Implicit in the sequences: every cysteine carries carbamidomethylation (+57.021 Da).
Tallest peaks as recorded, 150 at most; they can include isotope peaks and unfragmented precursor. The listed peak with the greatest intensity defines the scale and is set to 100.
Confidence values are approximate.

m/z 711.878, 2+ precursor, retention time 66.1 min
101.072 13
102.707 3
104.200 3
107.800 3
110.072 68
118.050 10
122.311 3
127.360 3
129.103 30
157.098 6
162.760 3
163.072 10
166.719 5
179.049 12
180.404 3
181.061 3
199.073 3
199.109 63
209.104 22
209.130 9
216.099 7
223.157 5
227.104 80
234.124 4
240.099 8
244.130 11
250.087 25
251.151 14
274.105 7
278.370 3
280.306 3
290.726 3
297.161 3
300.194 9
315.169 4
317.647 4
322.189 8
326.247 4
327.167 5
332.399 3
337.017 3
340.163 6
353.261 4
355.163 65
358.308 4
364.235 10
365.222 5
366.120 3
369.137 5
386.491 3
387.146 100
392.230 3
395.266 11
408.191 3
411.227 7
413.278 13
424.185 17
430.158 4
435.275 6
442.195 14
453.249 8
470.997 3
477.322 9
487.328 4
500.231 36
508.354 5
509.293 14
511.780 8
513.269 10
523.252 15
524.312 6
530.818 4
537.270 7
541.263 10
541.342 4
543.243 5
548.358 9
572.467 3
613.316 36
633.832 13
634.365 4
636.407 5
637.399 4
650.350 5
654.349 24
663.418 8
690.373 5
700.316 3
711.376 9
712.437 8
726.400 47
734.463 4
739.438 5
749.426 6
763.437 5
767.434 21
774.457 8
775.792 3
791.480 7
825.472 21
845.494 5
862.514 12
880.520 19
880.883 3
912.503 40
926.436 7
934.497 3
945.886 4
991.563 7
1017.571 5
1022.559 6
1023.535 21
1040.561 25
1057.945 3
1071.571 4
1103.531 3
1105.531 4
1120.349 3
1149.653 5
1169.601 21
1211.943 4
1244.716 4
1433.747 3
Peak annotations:
* 179.05 = y1
* 250.09 = y2
* 387.15 = y3
* 500.23 = y4
* 613.32 = y5
* 726.40 = y6
* 825.47 = y7
* 912.50 = y8
* 1040.56 = y9
* 1169.60 = y10
* 633.83 = y11^2+
* 157.10 = b1
* 1244.72 = b11
* 369.14 = y3-H2O
* 1022.56 = y9-H2O
* 1023.54 = y9-NH3
* 511.78 = y9-H2O^2+
* 129.10 = a1
* 300.19 = int(SVL)
* 315.17 = int(QSV)
* 322.19 = int(LHA)
* 326.25 = int(VLL)
* 355.16 = int(PEQ)
* 364.24 = int(LLH)
* 413.28 = int(SVLL)
* 435.28 = int(LLHA)
* 442.20 = int(PEQS)
* 477.32 = int(LLLH)
* 541.26 = int(PEQSV)
* 654.35 = int(PEQSVL)
* 101.07 = imm Q
* 110.07 = imm H
Peptide: [Carbamyl]-IPEQSVLLLHAC - near certain
Bonds covered: 11 of 11
Protein: Aspartate aminotransferase, mitochondrial (GOT2, P00505)
Residues: 201-212
Precursor neutral mass: 1421.741 Da
Stretches of unproven order: none

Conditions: Sample source (organism): Homo sapiens. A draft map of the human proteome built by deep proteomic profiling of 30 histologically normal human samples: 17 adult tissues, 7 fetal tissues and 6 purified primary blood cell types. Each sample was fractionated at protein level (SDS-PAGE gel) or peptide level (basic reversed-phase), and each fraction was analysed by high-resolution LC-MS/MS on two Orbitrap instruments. Sample conditions: clinical group: histologically normal; time: adult; material: heart; extract: basic reversed-phase peptide fractionation; method: basic reversed-phase fractionation, LTQ Orbitrap Velos; fraction: 21. Ions fragmented via HCD.